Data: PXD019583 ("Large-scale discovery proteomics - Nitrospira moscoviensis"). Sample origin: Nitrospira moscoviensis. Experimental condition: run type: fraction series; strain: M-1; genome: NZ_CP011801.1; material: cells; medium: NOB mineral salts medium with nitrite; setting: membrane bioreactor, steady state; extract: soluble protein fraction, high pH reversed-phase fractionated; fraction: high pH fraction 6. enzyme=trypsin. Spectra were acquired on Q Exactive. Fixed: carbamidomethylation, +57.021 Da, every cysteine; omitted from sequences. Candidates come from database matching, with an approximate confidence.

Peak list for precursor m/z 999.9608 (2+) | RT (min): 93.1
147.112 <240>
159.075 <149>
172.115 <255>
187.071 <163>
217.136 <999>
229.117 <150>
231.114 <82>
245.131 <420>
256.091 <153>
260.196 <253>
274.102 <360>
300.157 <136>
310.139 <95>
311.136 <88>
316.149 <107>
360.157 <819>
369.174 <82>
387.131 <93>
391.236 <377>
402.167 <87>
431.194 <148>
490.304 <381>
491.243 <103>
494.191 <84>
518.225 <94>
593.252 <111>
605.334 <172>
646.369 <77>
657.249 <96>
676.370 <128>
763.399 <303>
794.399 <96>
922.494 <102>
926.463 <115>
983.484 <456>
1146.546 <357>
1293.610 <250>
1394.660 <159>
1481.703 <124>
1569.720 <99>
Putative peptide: MLDASSTFYGYSADVMLK (99%)
Modifications: none | Calculated mass: 1997.9115 Da | Error: -2.2 ppm | Share of listed intensity explained: 81% | Order taken from the database: M1-L2
Peak labels: 147.112 y(1), 159.075 internal AS, 187.071 internal DA, 217.136 a(2), 229.117 internal LD, 231.114 internal VM, 245.131 b(2), 256.091 internal DAS-H2O, 260.196 y(2), 274.102 internal DAS, 311.136 internal FY, 360.157 b(3), 391.236 y(3), 431.194 b(4), 490.304 y(4), 518.225 b(5), 605.334 y(5), 676.370 y(6), 763.399 y(7), 926.463 y(8), 983.484 y(9), 1146.546 y(10), 1293.610 y(11), 1394.660 y(12), 1481.703 y(13)